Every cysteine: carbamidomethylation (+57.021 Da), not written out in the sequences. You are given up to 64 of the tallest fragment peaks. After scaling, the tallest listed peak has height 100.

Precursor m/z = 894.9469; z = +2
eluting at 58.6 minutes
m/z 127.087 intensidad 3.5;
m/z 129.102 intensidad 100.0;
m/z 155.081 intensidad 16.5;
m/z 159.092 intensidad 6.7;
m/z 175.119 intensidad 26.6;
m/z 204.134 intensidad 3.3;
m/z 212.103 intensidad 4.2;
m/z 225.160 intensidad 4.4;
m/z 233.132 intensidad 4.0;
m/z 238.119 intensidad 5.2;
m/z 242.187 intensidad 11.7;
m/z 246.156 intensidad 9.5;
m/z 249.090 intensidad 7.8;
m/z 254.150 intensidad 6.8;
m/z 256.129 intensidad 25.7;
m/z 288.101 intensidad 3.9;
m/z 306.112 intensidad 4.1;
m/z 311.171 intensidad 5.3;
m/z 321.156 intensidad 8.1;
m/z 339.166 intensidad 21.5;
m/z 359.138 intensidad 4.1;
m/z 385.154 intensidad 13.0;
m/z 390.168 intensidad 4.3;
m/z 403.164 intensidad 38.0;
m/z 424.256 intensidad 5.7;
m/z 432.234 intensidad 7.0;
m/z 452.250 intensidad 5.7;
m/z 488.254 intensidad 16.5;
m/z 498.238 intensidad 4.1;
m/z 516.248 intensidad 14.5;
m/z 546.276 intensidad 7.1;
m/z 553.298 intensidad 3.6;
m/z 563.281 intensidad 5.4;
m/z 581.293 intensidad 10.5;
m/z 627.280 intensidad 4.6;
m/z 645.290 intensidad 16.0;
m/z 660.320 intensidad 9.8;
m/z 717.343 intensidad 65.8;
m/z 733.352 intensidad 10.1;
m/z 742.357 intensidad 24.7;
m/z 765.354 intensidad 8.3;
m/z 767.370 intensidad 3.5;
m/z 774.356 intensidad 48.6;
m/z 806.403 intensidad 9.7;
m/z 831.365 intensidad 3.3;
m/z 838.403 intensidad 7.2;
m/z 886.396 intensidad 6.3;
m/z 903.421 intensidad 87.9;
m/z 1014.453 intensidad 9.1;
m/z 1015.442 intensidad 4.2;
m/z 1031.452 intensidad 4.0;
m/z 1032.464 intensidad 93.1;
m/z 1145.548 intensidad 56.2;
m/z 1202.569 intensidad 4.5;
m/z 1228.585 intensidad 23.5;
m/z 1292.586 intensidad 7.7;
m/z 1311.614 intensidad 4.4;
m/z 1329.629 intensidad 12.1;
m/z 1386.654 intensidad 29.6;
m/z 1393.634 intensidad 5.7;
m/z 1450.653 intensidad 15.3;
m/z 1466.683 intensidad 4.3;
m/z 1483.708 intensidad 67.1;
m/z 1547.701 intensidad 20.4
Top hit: LKPGTM[Oxidation]IEWGNNWAR
Reliability: firm
PTMs: oxidation on M6 | Theoretical neutral mass: 1787.8777 Da | Share of listed intensity explained: 76% | Backbone bonds with an ion: 14 of 14 | Species: Homo sapiens | Order taken from the database: none
Identified fragments: 1032.464 y8, 903.421 y7, 1483.708 y13-CH4SO, 717.343 y6, 1145.548 y9, 774.356 y13++, 403.164 internal PGTM[Oxidation], 1386.654 y12-CH4SO, 175.119 y1, 256.129 internal PGT, 742.357 y13-CH4SO++, 1228.585 y10-CH4SO, 1547.701 y13, 155.081 internal PG, 645.290 internal PGTM[Oxidation]IE, 1450.653 y12, 516.248 internal PGTM[Oxidation]I, 1329.629 y11-CH4SO, 242.187 b2, 660.320 y5, 806.403 y14-CH4SO++, 246.156 y2, 1014.453 y8-H2O, 765.354 y13-H2O++, 249.090 internal TM[Oxidation], 1292.586 y10, 838.403 y14++, 546.276 y4, 432.234 y3, 159.092 imm. W, 886.396 y7-NH3, 1393.634 y11, 238.119 internal PGT-H2O, 225.160 b2-NH3, 390.168 internal M[Oxidation]IE, 1015.442 y8-NH3, 306.112 internal GTM[Oxidation], 288.101 internal GTM[Oxidation]-H2O, 127.087 internal PG-CO

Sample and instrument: Sample species: Homo sapiens. Recorded for this sample: clinical group: histologically normal; time: adult; material: liver; extract: SDS-PAGE gel protein fractionation; method: gel fractionation, LTQ Orbitrap Elite; fraction: 17. Peptides were generated by digestion with trypsin. Precursors were fragmented using HCD.